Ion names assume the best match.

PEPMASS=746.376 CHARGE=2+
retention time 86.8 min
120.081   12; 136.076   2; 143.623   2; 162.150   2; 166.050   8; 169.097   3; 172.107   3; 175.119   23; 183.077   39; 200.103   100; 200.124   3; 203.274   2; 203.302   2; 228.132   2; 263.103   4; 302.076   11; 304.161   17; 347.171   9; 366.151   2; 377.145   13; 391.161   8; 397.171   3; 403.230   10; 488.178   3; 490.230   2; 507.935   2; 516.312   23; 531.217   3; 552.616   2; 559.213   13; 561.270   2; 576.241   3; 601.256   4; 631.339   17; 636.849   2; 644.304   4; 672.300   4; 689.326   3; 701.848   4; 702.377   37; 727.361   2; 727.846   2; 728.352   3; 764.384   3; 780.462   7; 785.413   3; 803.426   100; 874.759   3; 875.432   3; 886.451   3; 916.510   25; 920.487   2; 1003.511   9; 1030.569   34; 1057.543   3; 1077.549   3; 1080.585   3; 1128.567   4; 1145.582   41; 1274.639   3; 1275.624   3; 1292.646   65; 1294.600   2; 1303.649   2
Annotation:
175.119: y1+
304.161: y2+
403.230: y3+
516.312: y4+
631.339: y5+
702.377: y6+
803.426: y7+
916.510: y8+
1145.582: y10+
1292.646: y11+
200.103: b2+
347.171: b3+
576.241: b5+
689.326: b6+
785.413: y7-H2O+
1274.639: y11-H2O+
1275.624: y11-NH3+
701.848: y12-H2O++
183.077: b2-NH3+
559.213: b5-NH3+
672.300: b6-NH3+
172.107: a2+
263.103: internal FD
377.145: internal FDN
391.161: internal QFD
490.230: internal FDNL
120.081: imm F
Possible peptides:
1) AQFDNLTADLVER (99%)
Formula: C64H102N18O23; Monoisotopic mass: 1490.7365 Da; Matched intensity: 79%; Cleavages seen: 10 of 12; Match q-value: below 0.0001; Order not fixed by the main ion series: A1-Q2, D4-N5

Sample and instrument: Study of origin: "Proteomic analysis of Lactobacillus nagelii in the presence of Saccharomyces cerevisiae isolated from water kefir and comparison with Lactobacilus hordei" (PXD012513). Recorded for this sample: organism: Liquorilactobacillus hordei; strain: TMW 1.1822; material: whole culture cells; treatment: none (single culture); time: 10 hour; medium: water kefir medium. Protein digestion was performed with trypsin. Recorded with HCD fragmentation (instrument: Q Exactive HF).